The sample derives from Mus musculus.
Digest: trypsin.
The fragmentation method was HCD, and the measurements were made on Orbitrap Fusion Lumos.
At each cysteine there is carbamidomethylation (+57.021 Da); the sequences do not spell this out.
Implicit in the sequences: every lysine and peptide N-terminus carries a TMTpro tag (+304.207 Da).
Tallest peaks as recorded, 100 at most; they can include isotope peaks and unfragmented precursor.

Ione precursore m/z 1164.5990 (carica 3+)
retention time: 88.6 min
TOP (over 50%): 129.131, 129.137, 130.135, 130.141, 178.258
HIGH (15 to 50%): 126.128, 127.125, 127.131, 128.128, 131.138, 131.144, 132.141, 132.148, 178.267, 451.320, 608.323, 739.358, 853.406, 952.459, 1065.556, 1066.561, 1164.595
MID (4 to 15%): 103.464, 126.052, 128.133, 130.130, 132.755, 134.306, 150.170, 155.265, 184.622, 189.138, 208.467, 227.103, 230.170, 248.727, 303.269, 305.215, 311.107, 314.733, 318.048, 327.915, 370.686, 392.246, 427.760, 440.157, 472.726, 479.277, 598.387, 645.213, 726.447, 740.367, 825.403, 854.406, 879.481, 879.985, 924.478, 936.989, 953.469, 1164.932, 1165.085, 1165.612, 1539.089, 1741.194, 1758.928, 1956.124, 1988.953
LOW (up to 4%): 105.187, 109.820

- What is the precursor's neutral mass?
  Taking the proton mass 1.00728 off the m/z and then multiplying by 3 gives 3490.775 Da.

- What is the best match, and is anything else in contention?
  SSEMNVLVPQDDDYREFPIPEQFK
How sure: 0.99

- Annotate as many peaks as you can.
  126.128 reporter | 127.125 reporter | 127.131 reporter | 128.128 reporter | 128.133 reporter | 129.131 reporter | 129.137 reporter | 130.130 reporter | 130.135 reporter | 130.141 reporter | 131.138 reporter | 131.144 reporter | 132.141 reporter | 132.148 reporter | 227.103 internal PE | 305.215 tag ion | 392.246 b1 | 451.320 y1 | 479.277 b2 | 598.387 y2 | 608.323 b3 | 726.447 y3 | 739.358 b4 | 740.367 b4 isotope | 825.403 a5 | 853.406 b5 | 854.406 b5 isotope | 879.481 y11++ | 879.985 y11++ isotope | 924.478 a6 | 936.989 y12++ | 952.459 b6 | 953.469 b6 isotope | 1065.556 b7 | 1066.561 b7 isotope | 1164.595 prec+++ | 1164.932 prec+++ isotope

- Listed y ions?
  y1, y2, y3, y11 and y12.

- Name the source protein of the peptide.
  Adenylyl cyclase-associated protein 2 (Cap2, Q9CYT6), residues 436 to 459.

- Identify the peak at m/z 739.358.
  m/z 739.358, ion b4, the first 4 residues (SSEM), charge 1+.

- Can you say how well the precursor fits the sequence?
  The m/z calculates to 1164.5931, so the error is +5.0 ppm.